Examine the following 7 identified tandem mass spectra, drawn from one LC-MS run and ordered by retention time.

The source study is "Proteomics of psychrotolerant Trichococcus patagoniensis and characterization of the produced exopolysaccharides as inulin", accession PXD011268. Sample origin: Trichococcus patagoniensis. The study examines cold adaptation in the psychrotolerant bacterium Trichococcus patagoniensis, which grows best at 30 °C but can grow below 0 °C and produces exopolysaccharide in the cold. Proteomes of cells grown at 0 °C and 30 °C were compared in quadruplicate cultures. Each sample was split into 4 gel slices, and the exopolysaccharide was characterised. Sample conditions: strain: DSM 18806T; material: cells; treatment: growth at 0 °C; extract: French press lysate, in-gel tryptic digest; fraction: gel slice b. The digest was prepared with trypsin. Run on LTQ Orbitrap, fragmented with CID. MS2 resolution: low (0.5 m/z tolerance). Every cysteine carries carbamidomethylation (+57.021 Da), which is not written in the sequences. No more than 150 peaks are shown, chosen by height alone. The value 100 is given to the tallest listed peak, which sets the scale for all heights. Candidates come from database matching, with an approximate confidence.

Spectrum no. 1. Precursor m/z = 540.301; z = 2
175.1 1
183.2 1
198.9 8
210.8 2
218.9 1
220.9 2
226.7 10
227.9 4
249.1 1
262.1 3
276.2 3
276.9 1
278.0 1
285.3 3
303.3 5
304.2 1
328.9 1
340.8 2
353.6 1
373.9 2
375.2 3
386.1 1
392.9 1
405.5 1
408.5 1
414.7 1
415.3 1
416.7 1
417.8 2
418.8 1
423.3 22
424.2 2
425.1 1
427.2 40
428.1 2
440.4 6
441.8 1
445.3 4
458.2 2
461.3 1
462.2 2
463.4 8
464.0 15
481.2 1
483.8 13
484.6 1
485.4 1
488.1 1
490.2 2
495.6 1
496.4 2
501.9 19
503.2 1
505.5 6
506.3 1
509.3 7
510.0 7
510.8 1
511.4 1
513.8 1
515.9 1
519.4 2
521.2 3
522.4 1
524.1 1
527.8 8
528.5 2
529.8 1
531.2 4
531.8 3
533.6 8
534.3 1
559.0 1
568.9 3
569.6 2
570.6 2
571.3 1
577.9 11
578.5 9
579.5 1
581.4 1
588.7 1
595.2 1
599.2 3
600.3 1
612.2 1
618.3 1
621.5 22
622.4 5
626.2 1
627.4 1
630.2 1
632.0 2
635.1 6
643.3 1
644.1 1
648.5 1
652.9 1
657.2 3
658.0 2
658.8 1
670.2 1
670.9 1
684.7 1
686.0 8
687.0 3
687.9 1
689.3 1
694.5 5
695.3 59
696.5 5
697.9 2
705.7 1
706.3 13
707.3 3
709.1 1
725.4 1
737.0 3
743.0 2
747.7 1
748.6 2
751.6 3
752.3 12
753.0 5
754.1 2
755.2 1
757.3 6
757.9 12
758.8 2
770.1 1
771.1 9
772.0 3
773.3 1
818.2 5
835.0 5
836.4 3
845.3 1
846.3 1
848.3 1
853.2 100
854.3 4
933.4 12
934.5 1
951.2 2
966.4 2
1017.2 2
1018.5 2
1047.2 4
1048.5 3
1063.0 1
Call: IIFANKMDK
Est. probability: 0.99
Bonds covered: 7 of 8
Source protein: Elongation factor G (fusA, A0A2T5IP98)
Taxon: Trichococcus patagoniensis
Explained peaks:
262.1 y2
521.2 y4
635.1 y5
706.3 y6
853.2 y7
966.4 y8
483.8 y8^2
445.3 b4
818.2 b7
933.4 b8
427.2 y7^2 or b4-H2O
707.3 y6+i
854.3 y7+i
934.5 b8+i

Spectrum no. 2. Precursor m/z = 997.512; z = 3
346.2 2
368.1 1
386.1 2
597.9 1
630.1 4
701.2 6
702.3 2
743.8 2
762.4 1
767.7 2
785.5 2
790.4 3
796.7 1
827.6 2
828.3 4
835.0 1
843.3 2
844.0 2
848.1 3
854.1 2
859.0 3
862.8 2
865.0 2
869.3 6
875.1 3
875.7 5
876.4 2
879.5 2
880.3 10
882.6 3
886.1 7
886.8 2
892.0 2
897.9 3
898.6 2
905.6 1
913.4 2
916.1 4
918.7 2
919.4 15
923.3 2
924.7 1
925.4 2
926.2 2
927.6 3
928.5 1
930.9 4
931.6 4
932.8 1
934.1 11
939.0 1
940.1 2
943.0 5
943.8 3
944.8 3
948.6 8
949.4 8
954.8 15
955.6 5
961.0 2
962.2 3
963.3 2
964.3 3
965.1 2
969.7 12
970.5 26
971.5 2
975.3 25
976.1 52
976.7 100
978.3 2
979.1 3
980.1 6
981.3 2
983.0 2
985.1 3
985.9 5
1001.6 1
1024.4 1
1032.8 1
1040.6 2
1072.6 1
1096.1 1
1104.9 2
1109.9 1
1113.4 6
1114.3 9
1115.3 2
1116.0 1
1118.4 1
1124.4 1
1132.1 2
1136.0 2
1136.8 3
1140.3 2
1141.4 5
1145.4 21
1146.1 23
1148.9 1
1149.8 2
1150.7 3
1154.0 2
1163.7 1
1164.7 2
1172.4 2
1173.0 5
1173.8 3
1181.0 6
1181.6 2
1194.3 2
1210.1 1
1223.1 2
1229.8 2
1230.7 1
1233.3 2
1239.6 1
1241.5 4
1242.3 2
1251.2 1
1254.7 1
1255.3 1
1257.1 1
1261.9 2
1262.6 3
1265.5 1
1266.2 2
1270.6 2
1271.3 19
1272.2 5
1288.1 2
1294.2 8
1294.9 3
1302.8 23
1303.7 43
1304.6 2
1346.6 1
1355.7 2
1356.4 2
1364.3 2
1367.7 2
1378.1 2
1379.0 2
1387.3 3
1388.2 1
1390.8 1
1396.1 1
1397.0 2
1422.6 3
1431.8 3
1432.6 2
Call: KAGEPFAPGANPM[+15.9949]HGRDTHGALASLSSVAK
Est. probability: 0.98
Bonds covered: 7 of 29
Source protein: Formate acetyltransferase (C8U37_10827, A0A2T5IKY9)
Taxon: Trichococcus patagoniensis
Explained peaks:
785.5 y16^2
927.6 y18^2
976.1 y19^2
1145.4 y23^2
1431.8 y29^2
954.8 y29^3
701.2 b7
1150.7 b23^2
1194.3 b24^2
1294.2 b26^2 or y26-H2O^2
702.3 b7+i

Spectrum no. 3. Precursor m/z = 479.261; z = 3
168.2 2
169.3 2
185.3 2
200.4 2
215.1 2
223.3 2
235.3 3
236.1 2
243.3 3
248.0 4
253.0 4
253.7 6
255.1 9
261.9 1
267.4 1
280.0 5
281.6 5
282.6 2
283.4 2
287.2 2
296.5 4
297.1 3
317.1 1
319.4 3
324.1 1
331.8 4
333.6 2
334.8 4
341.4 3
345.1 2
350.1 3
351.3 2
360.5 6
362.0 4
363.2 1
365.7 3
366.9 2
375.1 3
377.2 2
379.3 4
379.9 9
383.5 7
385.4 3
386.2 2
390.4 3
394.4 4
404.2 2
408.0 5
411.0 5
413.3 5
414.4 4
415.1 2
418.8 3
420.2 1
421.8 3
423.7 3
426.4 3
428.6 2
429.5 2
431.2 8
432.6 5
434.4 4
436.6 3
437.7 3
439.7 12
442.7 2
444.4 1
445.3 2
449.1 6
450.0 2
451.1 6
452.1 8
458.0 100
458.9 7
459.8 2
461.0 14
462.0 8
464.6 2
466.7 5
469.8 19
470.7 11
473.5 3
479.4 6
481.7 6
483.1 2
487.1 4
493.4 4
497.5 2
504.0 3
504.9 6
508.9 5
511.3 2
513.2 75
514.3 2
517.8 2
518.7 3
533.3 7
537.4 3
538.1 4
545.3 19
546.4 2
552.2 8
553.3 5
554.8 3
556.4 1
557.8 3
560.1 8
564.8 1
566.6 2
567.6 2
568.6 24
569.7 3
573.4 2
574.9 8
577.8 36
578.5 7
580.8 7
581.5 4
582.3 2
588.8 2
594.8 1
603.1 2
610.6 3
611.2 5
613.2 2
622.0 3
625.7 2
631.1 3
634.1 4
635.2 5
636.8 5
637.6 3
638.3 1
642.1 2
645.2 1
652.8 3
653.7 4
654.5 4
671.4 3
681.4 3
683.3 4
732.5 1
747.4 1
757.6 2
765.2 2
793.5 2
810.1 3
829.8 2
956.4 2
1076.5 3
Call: [-17.0265]-QGIEFLKKM[+15.9949]NTK
Est. probability: 0.99
Bonds covered: 5 of 11
Source protein: 1,4-alpha-glucan branching enzyme GlgB (glgB, A0A2T5IN37)
Taxon: Trichococcus patagoniensis
Explained peaks:
255.1 y4^2
439.7 y7^2
513.2 y8^2
577.8 y9^2
671.4 b6
379.9 y9-H2O^3 or y9-NH3^3

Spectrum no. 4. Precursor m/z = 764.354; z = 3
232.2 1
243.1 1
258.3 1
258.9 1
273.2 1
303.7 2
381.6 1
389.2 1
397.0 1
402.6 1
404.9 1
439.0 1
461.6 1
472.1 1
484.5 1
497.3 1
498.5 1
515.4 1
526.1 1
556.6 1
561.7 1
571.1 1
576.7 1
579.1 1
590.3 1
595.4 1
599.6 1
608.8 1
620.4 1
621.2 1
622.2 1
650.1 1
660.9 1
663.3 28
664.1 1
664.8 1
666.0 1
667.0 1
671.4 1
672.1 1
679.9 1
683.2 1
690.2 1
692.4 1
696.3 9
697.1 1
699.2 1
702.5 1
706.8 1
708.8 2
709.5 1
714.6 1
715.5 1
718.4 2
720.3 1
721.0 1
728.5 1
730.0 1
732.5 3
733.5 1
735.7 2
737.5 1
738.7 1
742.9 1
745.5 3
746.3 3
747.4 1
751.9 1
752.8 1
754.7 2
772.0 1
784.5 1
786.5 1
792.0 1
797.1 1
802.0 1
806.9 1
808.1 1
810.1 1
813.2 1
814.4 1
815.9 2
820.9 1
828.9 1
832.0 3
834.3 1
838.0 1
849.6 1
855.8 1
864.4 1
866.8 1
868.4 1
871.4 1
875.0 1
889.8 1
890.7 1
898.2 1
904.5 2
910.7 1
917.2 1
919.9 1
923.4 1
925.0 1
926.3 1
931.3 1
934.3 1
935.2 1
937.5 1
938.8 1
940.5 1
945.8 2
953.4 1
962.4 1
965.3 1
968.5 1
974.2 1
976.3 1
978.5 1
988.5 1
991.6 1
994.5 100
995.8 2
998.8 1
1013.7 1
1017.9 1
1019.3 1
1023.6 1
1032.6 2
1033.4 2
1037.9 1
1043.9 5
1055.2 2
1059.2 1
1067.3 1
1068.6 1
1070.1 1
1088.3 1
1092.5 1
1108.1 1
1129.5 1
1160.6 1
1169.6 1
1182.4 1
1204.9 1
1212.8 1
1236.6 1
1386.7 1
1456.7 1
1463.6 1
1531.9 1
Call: GFVPASMVEDHFVEDFSSYK
Est. probability: 0.90
Bonds covered: 4 of 19
Source protein: SSU ribosomal protein S1P (C8U37_10772, A0A2T5ILJ9)
Taxon: Trichococcus patagoniensis
Explained peaks:
746.3 y6
994.5 y17^2
663.3 y17^3
1043.9 y18^2
696.3 y18^3
745.5 y19^3
747.4 y6+i

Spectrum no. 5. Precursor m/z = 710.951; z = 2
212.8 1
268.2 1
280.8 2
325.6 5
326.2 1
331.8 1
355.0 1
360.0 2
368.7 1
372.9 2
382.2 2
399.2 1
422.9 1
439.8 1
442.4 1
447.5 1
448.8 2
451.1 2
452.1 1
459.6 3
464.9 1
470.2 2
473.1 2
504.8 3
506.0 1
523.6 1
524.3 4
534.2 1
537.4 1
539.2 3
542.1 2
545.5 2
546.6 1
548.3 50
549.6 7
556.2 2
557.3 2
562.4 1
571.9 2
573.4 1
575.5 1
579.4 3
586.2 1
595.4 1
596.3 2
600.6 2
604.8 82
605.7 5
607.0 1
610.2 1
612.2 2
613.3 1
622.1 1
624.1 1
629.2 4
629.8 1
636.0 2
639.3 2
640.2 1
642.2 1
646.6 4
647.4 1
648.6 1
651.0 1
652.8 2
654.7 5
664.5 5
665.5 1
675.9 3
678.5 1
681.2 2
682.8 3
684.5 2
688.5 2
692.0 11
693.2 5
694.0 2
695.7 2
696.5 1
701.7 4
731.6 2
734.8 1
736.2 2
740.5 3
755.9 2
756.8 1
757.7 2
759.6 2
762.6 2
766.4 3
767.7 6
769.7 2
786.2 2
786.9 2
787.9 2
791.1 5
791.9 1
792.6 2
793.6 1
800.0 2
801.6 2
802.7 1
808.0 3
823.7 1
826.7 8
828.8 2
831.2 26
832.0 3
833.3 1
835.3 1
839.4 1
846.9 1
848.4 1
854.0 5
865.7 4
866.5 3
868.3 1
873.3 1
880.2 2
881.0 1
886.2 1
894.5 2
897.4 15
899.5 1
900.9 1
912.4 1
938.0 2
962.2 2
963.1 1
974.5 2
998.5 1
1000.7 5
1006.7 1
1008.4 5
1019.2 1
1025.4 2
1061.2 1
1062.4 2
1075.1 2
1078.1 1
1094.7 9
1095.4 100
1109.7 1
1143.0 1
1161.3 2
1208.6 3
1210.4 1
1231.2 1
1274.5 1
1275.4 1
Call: LVLPTPDLLVNVK
Est. probability: 0.98
Bonds covered: 3 of 12
Source protein: Ribonuclease J (rnj, A0A2T5IRE2)
Taxon: Trichococcus patagoniensis
Explained peaks:
897.4 y8
1095.4 y10
548.3 y10^2
1208.6 y11
604.8 y11^2
524.3 b5
831.2 b8-H2O

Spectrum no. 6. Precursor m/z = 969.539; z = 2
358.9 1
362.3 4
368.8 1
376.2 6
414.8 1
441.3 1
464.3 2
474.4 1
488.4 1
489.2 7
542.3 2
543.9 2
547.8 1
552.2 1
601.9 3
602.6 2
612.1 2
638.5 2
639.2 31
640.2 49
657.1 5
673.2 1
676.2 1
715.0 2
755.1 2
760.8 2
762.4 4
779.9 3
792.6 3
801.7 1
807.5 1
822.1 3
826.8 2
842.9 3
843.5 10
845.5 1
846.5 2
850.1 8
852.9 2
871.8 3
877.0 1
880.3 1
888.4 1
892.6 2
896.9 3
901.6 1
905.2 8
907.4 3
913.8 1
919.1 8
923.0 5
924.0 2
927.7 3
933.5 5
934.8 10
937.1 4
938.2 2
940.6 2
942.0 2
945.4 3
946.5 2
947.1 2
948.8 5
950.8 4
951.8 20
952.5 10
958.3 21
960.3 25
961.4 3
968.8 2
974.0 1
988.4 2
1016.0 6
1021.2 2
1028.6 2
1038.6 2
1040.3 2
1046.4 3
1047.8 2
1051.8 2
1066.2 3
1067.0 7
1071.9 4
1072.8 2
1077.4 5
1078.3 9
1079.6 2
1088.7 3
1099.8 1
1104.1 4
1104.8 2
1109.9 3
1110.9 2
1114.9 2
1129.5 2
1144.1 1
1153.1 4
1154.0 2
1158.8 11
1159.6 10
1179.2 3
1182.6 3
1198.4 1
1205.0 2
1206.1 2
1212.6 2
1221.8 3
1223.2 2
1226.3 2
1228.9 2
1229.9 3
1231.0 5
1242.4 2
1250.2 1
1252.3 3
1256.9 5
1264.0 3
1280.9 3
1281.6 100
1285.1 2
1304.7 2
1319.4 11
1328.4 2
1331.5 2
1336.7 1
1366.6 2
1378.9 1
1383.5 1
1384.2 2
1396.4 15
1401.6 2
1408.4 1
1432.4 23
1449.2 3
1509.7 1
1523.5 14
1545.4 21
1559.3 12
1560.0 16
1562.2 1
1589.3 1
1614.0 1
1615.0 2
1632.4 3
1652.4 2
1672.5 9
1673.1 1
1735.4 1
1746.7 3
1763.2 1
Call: QHIYDPLIDQLLLSNR
Est. probability: 0.99
Bonds covered: 9 of 15
Source protein: Glutamate--tRNA ligase (gltX, A0A2T5IJI4)
Taxon: Trichococcus patagoniensis
Explained peaks:
376.2 y3
489.2 y4
843.5 y7
958.3 y8
1281.6 y11
1396.4 y12
1560.0 y13
1672.5 y14
905.2 y15^2
657.1 b5
639.2 b5-H2O
640.2 b5-NH3
850.1 b7-NH3
1077.4 b9-H2O
1078.3 b9-NH3
1319.4 b11-NH3
1432.4 b12-NH3
952.5 a8
960.3 parent-H2O^2

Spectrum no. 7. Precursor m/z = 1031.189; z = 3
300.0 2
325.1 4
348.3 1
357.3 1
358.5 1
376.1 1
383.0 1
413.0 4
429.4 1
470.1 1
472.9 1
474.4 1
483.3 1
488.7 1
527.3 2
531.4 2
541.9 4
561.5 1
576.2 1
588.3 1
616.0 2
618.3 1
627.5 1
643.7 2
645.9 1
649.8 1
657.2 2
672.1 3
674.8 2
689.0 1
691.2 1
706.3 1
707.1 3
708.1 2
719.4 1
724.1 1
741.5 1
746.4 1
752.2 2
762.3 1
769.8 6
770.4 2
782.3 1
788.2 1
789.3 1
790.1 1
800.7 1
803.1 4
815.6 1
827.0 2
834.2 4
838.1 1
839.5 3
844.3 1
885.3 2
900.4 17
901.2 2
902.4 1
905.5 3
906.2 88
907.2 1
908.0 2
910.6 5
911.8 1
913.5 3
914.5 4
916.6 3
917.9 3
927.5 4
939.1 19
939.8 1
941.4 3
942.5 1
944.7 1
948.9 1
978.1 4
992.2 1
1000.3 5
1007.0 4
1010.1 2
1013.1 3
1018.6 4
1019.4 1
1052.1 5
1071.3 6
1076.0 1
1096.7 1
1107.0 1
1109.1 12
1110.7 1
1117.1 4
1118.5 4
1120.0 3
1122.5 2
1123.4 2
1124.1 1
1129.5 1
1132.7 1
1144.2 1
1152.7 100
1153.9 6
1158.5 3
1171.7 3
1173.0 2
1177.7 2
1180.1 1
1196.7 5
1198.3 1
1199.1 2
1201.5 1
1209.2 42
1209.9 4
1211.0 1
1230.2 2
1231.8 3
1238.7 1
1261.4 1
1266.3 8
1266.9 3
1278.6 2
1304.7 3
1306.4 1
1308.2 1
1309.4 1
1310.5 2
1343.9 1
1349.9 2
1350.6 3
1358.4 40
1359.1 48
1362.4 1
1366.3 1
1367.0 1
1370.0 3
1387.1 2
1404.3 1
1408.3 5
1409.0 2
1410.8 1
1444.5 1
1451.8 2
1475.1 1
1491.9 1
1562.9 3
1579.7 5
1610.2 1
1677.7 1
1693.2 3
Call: EM[+15.9949]VPSDISNDEM[+15.9949]IALALGNSVIKEGIEGK
Est. probability: 0.90
Bonds covered: 7 of 28
Source protein: Leucine--tRNA ligase (leuS, A0A2T5IKM5)
Taxon: Trichococcus patagoniensis
Explained peaks:
1109.1 y21^2
1152.7 y22^2
1209.2 y23^2
1266.9 y24^2
1359.1 y26^2
906.2 y26^3
1408.3 y27^2
939.1 y27^3
839.5 b15^2
900.4 y26-H2O^3
770.4 b7-H2O